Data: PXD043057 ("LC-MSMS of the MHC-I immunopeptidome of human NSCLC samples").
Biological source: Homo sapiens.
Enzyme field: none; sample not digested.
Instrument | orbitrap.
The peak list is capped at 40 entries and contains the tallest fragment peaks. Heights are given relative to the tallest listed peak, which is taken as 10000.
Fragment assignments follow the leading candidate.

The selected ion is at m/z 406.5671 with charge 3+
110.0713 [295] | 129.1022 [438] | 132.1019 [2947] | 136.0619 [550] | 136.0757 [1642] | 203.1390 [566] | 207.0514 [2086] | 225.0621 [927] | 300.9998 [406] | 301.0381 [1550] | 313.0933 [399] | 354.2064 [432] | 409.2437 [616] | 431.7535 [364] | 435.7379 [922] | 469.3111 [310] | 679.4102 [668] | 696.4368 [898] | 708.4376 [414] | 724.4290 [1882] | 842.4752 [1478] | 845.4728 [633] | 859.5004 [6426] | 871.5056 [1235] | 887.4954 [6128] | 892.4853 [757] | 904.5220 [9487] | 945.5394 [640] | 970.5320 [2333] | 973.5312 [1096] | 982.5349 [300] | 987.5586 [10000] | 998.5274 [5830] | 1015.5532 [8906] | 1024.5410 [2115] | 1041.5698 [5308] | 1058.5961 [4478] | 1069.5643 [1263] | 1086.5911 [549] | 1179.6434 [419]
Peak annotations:
y1 +L 132.1019
y2 +A 203.1390
b3 +RRR 469.3111
b6 +PSA 724.4290
b7 +Y 887.4954
b8 +Q 1015.5532
b9 +A 1086.5911
b6-NH3++ 354.2064
b7-NH3++ 435.7379
b8-NH3 998.5274
b9-NH3 1069.5643
a6 696.4368
a7 859.5004
a8 987.5586
a9 1058.5961
Imm-Y 136.0757
Top candidate: RRRPSAYQAL (high, 99%)
Molecular formula: C52H88N20O14
Calculated mass: 1216.6789 Da
Precursor error: +0.5 ppm
Bonds covered: 5 of 9
Protein match: Macrosialin (CD68, P34810)
Position in protein: 345-354
Observed mass: 1216.679 Da
Residues whose order the peaks leave open: P4-A6